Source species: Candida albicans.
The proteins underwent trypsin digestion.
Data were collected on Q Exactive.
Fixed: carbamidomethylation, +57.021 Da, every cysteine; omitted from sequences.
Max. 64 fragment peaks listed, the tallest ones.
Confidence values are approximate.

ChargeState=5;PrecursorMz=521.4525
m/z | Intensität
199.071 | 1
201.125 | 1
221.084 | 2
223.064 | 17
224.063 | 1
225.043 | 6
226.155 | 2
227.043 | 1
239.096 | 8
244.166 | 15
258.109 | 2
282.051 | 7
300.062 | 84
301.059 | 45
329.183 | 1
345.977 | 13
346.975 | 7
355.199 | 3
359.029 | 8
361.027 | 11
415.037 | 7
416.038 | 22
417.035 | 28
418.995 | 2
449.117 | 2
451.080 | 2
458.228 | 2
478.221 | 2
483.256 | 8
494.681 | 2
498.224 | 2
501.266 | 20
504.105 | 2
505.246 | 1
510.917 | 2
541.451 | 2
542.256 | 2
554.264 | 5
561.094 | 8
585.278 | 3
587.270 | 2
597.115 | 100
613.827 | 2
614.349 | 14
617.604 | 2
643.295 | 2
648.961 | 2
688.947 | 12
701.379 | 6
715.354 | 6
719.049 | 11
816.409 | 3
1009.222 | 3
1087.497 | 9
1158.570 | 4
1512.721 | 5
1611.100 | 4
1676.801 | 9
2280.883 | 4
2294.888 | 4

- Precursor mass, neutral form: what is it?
  Computed: 2602.226 Da. Method: (m/z − 1.00728) × 5.

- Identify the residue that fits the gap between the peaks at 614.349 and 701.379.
  The difference is 87.030, which corresponds to serine (S), residue mass 87.032.

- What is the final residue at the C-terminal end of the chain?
  Lysine, i.e. K.

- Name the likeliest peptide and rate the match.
  * KAEEEKQEDVKDTEQDSLEQPK: high, 99%

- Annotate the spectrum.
  244.166 (y2) | 501.266 (y4) | 614.349 (y5) | 701.379 (y6) | 816.409 (y7) | 329.183 (b3) | 458.228 (b4) | 587.270 (b5) | 715.354 (b6) | 1087.497 (b9) | 510.917 (b13^3) | 226.155 (y2-18) | 355.199 (y3-17) | 483.256 (y4-18) | 478.221 (b8-17^2) | 585.278 (b10-17^2) | 1512.721 (b13-18)

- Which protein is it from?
  Nop6p (NOP6, Q5AAS4), residues 37 to 58.

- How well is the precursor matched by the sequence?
  Using the theoretical m/z of 521.4522, one obtains an error of +0.6 ppm.

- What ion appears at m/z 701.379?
  m/z 701.379, ion y6, the last 6 residues (SLEQPK), charge 1+.

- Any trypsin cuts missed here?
  The number of missed sites is 3: after K1, K6 and K11.